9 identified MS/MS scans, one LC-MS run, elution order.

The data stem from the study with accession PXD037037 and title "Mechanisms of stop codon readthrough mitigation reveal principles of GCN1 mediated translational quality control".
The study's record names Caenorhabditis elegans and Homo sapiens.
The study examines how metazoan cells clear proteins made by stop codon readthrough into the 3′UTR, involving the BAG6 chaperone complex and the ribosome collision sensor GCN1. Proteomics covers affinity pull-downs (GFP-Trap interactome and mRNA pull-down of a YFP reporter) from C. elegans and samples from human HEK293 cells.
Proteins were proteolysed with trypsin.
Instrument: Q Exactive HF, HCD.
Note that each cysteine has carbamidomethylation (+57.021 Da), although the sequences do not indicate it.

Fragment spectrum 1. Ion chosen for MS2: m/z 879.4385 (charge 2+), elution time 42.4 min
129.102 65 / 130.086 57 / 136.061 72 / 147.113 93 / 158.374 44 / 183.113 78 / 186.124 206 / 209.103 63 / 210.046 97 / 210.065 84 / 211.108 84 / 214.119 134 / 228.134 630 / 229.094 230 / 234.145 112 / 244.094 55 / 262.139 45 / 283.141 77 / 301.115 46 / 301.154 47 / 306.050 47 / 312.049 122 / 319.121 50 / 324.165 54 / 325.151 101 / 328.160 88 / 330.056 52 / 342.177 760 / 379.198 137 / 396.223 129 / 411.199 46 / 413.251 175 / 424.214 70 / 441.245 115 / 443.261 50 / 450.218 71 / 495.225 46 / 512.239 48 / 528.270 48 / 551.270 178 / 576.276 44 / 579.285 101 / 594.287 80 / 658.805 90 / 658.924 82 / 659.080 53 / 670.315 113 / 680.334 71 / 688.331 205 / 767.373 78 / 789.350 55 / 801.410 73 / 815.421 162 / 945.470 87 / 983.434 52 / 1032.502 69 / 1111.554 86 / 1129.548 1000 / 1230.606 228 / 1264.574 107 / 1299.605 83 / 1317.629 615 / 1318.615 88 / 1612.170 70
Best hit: LNNVSTPSGSLHTSESK [high]
Calculated monoisotopic mass: 1756.8592 Da
Taxon: Caenorhabditis elegans
Ions assigned: y(1)-H2O 129.102; y(1)-NH3 130.086; y(1) 147.113; internal-NV-CO 186.124; b(2)-NH3 211.108; internal-NV 214.119; b(2) 228.134; internal-NN 229.094; y(2) 234.145; b(3)-H2O 324.165; b(3)-NH3 325.151; internal-NNV 328.160; b(3) 342.177; a(4) 413.251; b(4)-NH3 424.214; b(4) 441.245; y(4) 450.218; y(5) 551.270; internal-PSGSLH 579.285; y(6)-H2O 670.315; y(6) 688.331; y(7) 801.410; y(9) 945.470; y(10) 1032.502; y(11) 1129.548; y(12) 1230.606; y(13)-H2O 1299.605; y(13) 1317.629

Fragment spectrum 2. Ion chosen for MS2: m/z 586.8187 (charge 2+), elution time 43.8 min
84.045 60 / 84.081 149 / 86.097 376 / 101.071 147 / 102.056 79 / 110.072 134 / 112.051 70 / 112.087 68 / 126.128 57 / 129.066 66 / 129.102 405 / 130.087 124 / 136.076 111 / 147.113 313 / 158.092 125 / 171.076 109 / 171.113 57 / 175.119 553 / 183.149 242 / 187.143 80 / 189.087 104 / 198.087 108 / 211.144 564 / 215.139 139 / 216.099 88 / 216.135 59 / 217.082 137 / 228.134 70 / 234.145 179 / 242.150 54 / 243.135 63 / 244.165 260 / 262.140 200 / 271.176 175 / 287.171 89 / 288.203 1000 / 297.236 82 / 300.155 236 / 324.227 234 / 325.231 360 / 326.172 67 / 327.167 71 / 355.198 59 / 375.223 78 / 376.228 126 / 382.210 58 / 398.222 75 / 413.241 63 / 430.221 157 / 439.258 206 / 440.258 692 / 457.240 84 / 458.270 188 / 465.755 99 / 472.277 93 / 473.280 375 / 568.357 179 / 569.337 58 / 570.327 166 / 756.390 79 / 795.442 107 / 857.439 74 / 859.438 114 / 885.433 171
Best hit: LERVEEELR [high]
Calculated monoisotopic mass: 1171.6197 Da
Taxon: Caenorhabditis elegans
Ions assigned: Imm-E-H2O 84.045; Imm-L/I 86.097; Imm-E 102.056; Imm-R-NH3 112.087; y(1)-NH3 158.092; y(1) 175.119; a(2) 215.139; b(2) 243.135; y(2)-NH3 271.176; y(2) 288.203; b(3)-NH3 382.210; y(7)-NH3++ 457.240; y(7)++ 465.755; b(6) 756.390; a(7) 857.439; b(7) 885.433

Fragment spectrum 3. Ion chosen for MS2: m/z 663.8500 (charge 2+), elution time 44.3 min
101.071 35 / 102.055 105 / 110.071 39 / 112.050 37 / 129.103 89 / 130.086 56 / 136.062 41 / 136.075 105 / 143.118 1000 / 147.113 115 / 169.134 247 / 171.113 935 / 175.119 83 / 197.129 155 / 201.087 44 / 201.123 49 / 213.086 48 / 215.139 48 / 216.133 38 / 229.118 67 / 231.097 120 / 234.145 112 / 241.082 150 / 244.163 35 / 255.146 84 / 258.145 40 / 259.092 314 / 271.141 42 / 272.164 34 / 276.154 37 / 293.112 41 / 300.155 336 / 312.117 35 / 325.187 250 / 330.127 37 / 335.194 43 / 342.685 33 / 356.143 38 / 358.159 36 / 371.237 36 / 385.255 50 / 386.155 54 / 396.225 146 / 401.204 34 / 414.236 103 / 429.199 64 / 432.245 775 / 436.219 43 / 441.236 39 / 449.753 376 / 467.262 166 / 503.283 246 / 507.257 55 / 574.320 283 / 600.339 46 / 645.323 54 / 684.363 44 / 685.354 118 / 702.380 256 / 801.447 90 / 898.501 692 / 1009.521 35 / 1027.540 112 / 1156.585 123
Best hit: AVEEPVQAAPTSK [high]
Calculated monoisotopic mass: 1325.6827 Da
Taxon: Caenorhabditis elegans
Ions assigned: Imm-Q 101.071; Imm-E 102.055; y(1)-H2O 129.103; y(1)-NH3 130.086; a(2) 143.118; y(1) 147.113; internal-PV-CO 169.134; b(2) 171.113; internal-PV 197.129; internal-VE-CO 201.123; y(2)-H2O 216.133; internal-VE 229.118; internal-EE-CO 231.097; y(2) 234.145; internal-EE-H2O 241.082; internal-EE 259.092; internal-QAA 271.141; a(3) 272.164; b(3) 300.155; internal-PVQ 325.187; y(3) 335.194; y(7)-H2O++ 342.685; internal-EEP 356.143; internal-VEE 358.159; internal-PVQA 396.225; a(4) 401.204; y(4)-H2O 414.236; b(4) 429.199; y(4) 432.245; y(9)-NH3++ 441.236; y(9)++ 449.753; internal-PVQAA 467.262; y(5) 503.283; y(6) 574.320; y(7)-H2O 684.363; y(7)-NH3 685.354; y(7) 702.380; y(8) 801.447; y(9) 898.501; y(10) 1027.540; y(11) 1156.585

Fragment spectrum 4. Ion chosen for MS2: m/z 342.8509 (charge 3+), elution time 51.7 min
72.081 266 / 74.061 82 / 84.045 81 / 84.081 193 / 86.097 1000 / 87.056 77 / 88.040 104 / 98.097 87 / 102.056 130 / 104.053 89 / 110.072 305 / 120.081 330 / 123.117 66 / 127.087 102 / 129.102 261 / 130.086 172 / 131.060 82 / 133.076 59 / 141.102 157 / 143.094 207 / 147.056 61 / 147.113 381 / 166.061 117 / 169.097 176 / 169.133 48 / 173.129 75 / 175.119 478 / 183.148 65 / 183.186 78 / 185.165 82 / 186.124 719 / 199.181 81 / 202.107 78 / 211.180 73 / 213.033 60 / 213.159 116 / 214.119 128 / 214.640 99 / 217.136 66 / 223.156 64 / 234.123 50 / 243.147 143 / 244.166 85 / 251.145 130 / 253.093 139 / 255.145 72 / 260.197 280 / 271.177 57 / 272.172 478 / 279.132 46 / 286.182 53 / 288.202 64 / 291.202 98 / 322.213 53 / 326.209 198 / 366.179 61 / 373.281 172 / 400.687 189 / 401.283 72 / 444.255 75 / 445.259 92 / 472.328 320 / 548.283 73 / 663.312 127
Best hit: LIHDFEPR [high]
Calculated monoisotopic mass: 1025.5294 Da
Taxon: Caenorhabditis elegans
Ions assigned: Imm-E-H2O 84.045; Imm-L/I 86.097; Imm-D 88.040; Imm-E 102.056; Imm-H 110.072; Imm-F 120.081; y(1) 175.119; a(2) 199.181; y(2)-NH3 255.145; y(2) 272.172; internal-IHD 366.179; y(6)++ 400.687; y(4) 548.283; y(5) 663.312

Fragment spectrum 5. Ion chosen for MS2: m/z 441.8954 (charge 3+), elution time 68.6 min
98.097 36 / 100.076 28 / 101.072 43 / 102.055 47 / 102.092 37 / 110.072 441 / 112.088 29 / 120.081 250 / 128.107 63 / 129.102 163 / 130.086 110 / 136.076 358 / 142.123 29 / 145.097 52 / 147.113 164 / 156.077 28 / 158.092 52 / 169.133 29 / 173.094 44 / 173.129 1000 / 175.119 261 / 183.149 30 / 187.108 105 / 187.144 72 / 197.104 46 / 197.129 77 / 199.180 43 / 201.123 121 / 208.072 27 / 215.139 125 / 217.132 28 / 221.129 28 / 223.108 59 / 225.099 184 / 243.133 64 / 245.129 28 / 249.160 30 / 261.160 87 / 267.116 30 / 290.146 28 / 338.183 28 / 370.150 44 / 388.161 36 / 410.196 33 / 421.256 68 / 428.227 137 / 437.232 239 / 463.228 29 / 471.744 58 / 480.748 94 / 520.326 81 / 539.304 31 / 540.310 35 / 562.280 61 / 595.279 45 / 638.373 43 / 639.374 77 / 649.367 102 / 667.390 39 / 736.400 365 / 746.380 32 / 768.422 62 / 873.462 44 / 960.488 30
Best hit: SLYSHSEVFVR [high]
Calculated monoisotopic mass: 1322.6619 Da
Ions assigned: Imm-E 102.055; Imm-H 110.072; Imm-R-NH3 112.088; Imm-F 120.081; Imm-Y 136.076; y(1)-NH3 158.092; a(2) 173.129; y(1) 175.119; internal-SH-CO 197.104; b(2) 201.123; internal-SH 225.099; internal-YSH-H2O 370.150; internal-YSH 388.161; y(3) 421.256; y(7)-H2O++ 428.227; y(7)++ 437.232; y(8)-H2O++ 471.744; y(8)++ 480.748; y(4) 520.326; y(9)++ 562.280; y(5) 649.367; y(6) 736.400; y(7) 873.462; y(8) 960.488

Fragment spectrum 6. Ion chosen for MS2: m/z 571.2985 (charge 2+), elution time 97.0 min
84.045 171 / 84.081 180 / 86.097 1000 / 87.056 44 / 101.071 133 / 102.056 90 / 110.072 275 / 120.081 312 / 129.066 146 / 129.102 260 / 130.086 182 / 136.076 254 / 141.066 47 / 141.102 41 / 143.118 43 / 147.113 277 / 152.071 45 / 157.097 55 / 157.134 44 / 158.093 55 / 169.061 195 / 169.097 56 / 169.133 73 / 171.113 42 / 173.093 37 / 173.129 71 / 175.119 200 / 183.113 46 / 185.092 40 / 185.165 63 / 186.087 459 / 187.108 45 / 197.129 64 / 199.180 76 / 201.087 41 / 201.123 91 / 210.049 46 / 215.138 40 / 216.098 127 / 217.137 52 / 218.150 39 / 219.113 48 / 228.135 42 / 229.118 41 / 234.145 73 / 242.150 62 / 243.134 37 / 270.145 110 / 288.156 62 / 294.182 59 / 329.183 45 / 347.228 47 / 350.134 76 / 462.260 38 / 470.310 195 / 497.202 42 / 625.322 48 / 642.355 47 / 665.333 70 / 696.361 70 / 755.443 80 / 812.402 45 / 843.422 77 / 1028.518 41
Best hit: GQIFAYDLSK [high]
Calculated monoisotopic mass: 1140.5815 Da
Ions assigned: Imm-Q-NH3 84.045; Imm-K-NH3 84.081; Imm-L/I 86.097; Imm-Q 101.071; Imm-F 120.081; y(1)-H2O 129.102; y(1)-NH3 130.086; Imm-Y 136.076; y(1) 147.113; a(2) 158.093; b(2)-NH3 169.061; internal-LS-CO 173.129; internal-LS-H2O 183.113; b(2) 186.087; internal-LS 201.123; internal-FA 219.113; internal-DL 229.118; y(2) 234.145; internal-QI 242.150; y(3) 347.228; internal-AYD 350.134; y(4) 462.260; internal-FAYD 497.202; y(5) 625.322; y(6) 696.361; y(7) 843.422

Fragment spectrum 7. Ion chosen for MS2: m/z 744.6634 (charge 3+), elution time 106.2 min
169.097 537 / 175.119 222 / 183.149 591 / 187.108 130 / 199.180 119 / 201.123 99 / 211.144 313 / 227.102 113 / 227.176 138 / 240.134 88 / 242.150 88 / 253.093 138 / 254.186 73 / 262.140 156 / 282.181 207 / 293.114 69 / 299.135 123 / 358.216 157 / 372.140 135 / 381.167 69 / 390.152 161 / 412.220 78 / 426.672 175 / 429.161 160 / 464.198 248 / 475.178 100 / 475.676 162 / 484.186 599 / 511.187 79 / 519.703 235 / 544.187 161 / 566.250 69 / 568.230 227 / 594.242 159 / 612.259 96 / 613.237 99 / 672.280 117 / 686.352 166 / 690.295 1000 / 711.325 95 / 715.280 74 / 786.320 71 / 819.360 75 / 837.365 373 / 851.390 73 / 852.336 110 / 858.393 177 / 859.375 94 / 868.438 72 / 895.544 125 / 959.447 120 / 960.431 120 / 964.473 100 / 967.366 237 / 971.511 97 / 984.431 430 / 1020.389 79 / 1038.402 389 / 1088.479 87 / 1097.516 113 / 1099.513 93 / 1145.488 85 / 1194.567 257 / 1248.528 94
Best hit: DHHGFSGNDAPIFFPESDDK [high]
Calculated monoisotopic mass: 2230.9556 Da
Taxon: Caenorhabditis elegans
Ions assigned: internal-AP 169.097; internal-PI-CO 183.149; internal-PI 211.144; internal-PE 227.102; b(2) 253.093; y(2) 262.140; internal-API 282.181; b(3)-H2O 372.140; b(3) 390.152; b(8)++ 426.672; b(4)-H2O 429.161; y(4) 464.198; b(9)-H2O++ 475.178; b(9)-NH3++ 475.676; b(9)++ 484.186; b(10)-NH3++ 511.187; b(10)++ 519.703; internal-PESDD 544.187; a(5) 566.250; b(11)++ 568.230; b(5) 594.242; y(6)-H2O 672.280; y(6) 690.295; y(7) 837.365; b(8) 852.336; b(9) 967.366; y(8) 984.431; b(10)-H2O 1020.389; b(10) 1038.402; y(9) 1097.516; y(10) 1194.567; b(12) 1248.528

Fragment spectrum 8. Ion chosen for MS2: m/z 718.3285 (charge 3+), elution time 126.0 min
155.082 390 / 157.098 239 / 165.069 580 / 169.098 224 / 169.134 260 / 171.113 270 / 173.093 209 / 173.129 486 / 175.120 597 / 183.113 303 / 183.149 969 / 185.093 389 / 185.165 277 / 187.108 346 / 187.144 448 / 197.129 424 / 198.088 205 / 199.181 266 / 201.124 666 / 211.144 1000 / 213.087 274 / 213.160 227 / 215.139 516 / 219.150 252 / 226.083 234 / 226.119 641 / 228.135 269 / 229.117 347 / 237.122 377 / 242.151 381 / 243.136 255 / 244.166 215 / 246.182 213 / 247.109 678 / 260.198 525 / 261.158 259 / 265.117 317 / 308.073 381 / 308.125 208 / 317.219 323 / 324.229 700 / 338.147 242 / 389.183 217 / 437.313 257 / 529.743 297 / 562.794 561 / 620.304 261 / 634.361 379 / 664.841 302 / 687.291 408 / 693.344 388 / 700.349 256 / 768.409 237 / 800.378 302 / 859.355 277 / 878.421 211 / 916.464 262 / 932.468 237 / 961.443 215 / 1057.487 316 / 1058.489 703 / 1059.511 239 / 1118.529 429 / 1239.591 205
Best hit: M(+15.99)CQNFAGPLGECHDFIIK [fairly high]
Calculated monoisotopic mass: 2151.9540 Da
Taxon: Caenorhabditis elegans
Ions assigned: y(3)++ 187.144; y(2) 260.198; b(2) 308.073; y(11)++ 664.841; y(12)++ 693.344; y(7) 932.468; y(9) 1118.529

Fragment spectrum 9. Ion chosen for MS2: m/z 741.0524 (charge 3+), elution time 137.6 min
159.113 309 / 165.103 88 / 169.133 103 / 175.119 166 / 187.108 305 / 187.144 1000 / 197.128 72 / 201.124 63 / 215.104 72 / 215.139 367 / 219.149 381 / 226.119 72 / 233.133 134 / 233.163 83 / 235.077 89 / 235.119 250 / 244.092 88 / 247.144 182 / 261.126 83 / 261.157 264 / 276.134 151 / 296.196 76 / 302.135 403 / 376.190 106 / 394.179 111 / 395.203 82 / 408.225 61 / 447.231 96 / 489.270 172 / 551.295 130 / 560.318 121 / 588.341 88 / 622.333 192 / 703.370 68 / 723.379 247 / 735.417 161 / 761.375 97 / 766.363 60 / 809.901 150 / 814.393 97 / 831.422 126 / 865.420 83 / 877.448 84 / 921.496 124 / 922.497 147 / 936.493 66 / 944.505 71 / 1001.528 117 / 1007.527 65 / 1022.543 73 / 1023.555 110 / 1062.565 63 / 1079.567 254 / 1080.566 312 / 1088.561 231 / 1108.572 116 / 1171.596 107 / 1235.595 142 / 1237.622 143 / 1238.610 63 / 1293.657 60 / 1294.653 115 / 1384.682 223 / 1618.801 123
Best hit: TIIFQPHFETANVYLNSAR [high]
Calculated monoisotopic mass: 2220.1328 Da
Taxon: Caenorhabditis elegans
Ions assigned: y(1) 175.119; a(2) 187.144; b(2)-H2O 197.128; b(2) 215.139; internal-ETA 302.135; y(4) 447.231; y(5) 560.318; y(6) 723.379; y(13)++ 761.375; y(14)++ 809.901; b(14)++ 831.422; y(15)-NH3++ 865.420; y(8) 936.493; y(9) 1007.527; y(10) 1108.572; y(11) 1237.622; y(12) 1384.682; y(14) 1618.801